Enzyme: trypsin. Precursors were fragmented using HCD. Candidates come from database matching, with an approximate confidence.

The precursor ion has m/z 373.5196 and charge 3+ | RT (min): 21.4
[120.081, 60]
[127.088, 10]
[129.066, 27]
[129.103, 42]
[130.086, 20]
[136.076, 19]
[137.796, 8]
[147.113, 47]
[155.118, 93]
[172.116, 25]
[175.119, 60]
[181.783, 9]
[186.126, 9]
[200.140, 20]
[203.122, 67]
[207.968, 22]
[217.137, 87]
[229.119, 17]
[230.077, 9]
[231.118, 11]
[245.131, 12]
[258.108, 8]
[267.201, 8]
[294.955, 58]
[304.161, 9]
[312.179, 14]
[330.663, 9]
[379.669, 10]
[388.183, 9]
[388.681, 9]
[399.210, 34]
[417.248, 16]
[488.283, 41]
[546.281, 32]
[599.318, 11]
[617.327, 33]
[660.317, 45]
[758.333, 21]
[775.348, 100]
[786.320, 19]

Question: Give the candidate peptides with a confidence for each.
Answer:
1) VMIDNFSHR	0.99

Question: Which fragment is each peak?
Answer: 120.081 is imm F; 175.119 is y1; 203.122 is a2; 217.137 is internal MI-CO; 229.119 is internal ID; 230.077 is internal DN; 231.118 is b2; 245.131 is internal MI; 312.179 is y2; 330.663 is y5(2+); 379.669 is y6-NH3(2+); 388.183 is y6(2+); 399.210 is y3; 546.281 is y4; 660.317 is y5; 758.333 is y6-NH3; 775.348 is y6

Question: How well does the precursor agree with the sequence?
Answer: From the calculated m/z, 373.5186, an error of +2.8 ppm follows.